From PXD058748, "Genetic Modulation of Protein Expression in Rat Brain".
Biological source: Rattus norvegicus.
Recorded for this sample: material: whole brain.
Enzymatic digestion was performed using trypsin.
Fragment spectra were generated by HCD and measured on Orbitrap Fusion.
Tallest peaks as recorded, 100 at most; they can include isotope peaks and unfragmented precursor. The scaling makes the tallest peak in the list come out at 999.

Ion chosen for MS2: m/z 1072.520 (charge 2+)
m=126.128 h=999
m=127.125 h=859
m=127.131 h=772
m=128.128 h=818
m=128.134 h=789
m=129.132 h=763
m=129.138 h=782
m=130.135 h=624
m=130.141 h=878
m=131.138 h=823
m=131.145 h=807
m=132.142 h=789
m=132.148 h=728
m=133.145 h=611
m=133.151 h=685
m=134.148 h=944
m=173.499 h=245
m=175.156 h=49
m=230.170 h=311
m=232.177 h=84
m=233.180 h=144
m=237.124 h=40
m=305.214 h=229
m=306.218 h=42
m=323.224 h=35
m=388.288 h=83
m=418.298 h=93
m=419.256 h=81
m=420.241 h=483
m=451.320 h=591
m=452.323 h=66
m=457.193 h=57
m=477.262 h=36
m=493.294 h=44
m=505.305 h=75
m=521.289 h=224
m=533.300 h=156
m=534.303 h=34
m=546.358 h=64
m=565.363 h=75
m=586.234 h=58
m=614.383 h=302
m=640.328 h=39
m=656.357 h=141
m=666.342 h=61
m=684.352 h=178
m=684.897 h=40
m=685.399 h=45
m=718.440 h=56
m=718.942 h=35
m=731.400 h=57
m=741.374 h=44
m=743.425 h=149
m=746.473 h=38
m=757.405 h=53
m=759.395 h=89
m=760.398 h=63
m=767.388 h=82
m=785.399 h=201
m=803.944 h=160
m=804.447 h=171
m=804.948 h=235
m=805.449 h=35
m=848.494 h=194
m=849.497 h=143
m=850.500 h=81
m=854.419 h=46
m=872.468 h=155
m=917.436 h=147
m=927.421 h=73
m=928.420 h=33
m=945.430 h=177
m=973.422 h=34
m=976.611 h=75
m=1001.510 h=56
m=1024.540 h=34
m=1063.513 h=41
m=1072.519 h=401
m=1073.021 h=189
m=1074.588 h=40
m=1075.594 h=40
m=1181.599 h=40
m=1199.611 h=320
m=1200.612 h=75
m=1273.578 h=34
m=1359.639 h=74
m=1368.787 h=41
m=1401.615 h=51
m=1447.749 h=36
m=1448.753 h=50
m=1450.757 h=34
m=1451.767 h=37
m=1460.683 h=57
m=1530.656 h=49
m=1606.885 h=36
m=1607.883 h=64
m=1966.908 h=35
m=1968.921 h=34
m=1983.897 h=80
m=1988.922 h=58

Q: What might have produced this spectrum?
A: [TMTpro]-DTYTC[Carbamidomethyl]PTEEEYK[TMTpro]
Match confidence: very high

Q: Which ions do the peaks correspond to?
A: 126.128 (reporter ion), 127.125 (reporter ion), 127.131 (reporter ion), 128.128 (reporter ion), 128.134 (reporter ion), 129.132 (reporter ion), 129.138 (reporter ion), 130.135 (reporter ion), 130.141 (reporter ion), 131.138 (reporter ion), 131.145 (reporter ion), 132.142 (reporter ion), 132.148 (reporter ion), 133.145 (reporter ion), 133.151 (reporter ion), 134.148 (reporter ion), 305.214 (intact tag), 306.218 (intact tag isotope), 420.241 (b1), 451.320 (y1), 452.323 (y1 isotope), 457.193 (int(PTEE)), 493.294 (a2), 521.289 (b2), 586.234 (int(PTEEE)), 614.383 (y2), 656.357 (a3), 666.342 (b3-H2O), 684.352 (b3), 743.425 (y3), 757.405 (a4), 767.388 (b4-H2O), 785.399 (b4), 872.468 (y4), 917.436 (a5), 927.421 (b5-H2O), 928.420 (b5-H2O isotope), 945.430 (b5), 1001.510 (y5), 1063.513 (parent-H2O++), 1072.519 (parent++), 1073.021 (parent++ isotope), 1181.599 (y7-H2O), 1199.611 (y7), 1200.612 (y7 isotope), 1359.639 (y8), 1401.615 (b9), 1460.683 (y9), 1530.656 (b10)

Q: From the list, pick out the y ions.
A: y1, y2, y3, y4, y5, y7, y8 and y9.

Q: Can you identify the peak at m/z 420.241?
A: m/z: 420.241 | Ion: b1 | Description: the first residue (D), charge 1+

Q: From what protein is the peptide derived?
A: Geranylgeranyl pyrophosphate synthase (Ggps1, Q6F596), residues 134 to 145.